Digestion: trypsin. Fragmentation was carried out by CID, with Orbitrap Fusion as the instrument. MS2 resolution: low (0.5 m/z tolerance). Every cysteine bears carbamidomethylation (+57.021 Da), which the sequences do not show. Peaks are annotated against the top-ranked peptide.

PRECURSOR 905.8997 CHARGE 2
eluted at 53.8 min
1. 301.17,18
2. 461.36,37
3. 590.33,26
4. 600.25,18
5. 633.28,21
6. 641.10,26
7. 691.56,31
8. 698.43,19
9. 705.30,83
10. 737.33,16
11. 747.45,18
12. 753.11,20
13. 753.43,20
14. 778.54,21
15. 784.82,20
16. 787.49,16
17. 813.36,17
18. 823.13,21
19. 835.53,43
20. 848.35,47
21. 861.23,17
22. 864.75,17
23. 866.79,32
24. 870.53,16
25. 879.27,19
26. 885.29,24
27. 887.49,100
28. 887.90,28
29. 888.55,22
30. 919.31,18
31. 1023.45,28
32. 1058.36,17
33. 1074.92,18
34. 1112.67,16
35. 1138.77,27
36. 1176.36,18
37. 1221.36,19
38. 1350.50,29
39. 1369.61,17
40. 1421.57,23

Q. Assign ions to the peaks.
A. y4 = 461.36, y5 = 590.33, y6 = 753.43, y9 = 1023.45, y12 = 1369.61, y14²⁺ = 784.82, b10 = 1058.36, b11 = 1221.36, b12 = 1350.50, b13 = 1421.57

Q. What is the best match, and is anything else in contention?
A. {"IEAQCADQAAYEASQR": "99%"}

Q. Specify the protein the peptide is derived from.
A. Pre-mRNA processing factor 4 (PRP4)-like domain-containing protein (AB1Y20_019337, A0AB34JU43), residues 184 to 199.

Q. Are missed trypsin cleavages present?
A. None were missed.